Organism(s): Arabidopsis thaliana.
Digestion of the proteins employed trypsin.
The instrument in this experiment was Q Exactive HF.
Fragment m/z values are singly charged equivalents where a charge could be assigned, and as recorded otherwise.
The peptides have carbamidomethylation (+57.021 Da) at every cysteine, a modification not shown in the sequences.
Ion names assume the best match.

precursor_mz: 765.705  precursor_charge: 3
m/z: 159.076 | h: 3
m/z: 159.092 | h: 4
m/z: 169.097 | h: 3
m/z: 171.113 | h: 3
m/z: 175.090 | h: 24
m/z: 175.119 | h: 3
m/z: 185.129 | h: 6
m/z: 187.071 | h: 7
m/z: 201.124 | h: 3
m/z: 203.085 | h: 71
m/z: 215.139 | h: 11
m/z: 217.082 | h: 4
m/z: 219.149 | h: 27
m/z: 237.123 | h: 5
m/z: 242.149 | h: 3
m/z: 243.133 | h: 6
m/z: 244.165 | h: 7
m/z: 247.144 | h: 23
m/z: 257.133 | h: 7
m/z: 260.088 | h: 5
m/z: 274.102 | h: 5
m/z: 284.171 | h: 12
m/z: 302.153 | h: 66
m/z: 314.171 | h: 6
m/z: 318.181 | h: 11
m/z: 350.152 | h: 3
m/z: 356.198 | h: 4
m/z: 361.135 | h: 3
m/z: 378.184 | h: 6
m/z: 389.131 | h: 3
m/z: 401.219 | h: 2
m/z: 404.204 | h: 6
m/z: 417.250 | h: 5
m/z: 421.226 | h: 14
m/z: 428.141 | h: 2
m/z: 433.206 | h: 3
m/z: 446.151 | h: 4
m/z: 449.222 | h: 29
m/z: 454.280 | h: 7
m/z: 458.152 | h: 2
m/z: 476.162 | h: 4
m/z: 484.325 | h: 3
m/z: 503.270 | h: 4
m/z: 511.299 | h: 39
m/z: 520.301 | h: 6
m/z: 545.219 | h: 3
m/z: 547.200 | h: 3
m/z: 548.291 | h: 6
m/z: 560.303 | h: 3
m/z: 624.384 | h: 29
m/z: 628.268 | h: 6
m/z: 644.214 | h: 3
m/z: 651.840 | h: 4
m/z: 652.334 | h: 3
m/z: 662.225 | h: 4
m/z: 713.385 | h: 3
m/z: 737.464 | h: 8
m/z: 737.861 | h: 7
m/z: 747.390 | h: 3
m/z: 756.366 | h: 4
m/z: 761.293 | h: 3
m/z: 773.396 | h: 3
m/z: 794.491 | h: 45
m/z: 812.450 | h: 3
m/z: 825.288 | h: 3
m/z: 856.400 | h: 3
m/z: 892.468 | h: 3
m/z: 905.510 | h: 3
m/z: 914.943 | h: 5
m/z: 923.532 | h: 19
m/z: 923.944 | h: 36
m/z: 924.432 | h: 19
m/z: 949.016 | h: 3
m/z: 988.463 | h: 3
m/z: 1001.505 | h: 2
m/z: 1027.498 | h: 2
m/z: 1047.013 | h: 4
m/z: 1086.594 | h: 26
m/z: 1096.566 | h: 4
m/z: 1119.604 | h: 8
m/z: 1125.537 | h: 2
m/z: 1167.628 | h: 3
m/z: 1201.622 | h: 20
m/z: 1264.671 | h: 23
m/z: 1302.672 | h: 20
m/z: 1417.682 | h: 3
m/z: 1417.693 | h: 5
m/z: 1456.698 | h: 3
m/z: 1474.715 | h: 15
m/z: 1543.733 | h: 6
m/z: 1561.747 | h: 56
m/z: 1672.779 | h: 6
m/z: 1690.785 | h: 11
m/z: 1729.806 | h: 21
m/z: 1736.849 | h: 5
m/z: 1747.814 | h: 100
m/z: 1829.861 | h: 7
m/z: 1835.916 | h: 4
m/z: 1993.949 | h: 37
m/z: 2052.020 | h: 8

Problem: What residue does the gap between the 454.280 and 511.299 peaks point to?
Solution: A gap of 57.019 fits glycine (G), residue mass 57.021.

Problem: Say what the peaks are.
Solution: y2+ +HK (284.171), y4+ +GL (454.280), y5+ +G (511.299), y6+ +L (624.384), y7+ +L (737.464), y8+ +G (794.491), y9+ +E (923.532), y10+ +Y (1086.594), y11+ +D (1201.622), y12+ +T (1302.672), y12++ (651.840), y13+ +D (1417.693), y14+ +G (1474.715), y14++ (737.861), y15+ +S (1561.747), y16+ +E (1690.785), y17+ +G (1747.814), y18++ +V (923.944), y19+ +F (1993.949), y20++ +V (1047.013), b2+ +MA (203.085), b3+ +V (302.153), b4+ +F (449.222), b5+ +V (548.291), y14-H2O+ (1456.698), y15-H2O+ (1543.733), y16-H2O+ (1672.779), y17-H2O+ (1729.806), y18-NH3+ (1829.861), y18-H2O++ (914.943), y19-H2O++ (988.463), a2+ (175.090), a4+ (421.226), int(GE-CO) (159.076), int(AV) (171.113), int(GE) (187.071), int(ES) (217.082), int(VF-CO) (219.149), int(VF) (247.144), int(SGD) (260.088), int(GES) (274.102), int(AVF) (318.181), int(SGDT) (361.135), int(ESGD) (389.131), int(AVFV) (417.250), int(FVGE) (433.206)

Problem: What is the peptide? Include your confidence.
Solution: MAVFVGESGDTDYEGLLGGLHK (firm)

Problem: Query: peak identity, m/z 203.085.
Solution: The ion at m/z 203.085 is b2+, corresponding to the first 2 residues (MA), charge 1+.

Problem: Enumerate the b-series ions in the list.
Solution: b2, b3, b4 and b5.

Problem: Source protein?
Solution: Sucrose-phosphate synthase 1 (SPS1, Q94BT0), residues 969 to 990; it is shared, with other genes numbering 1.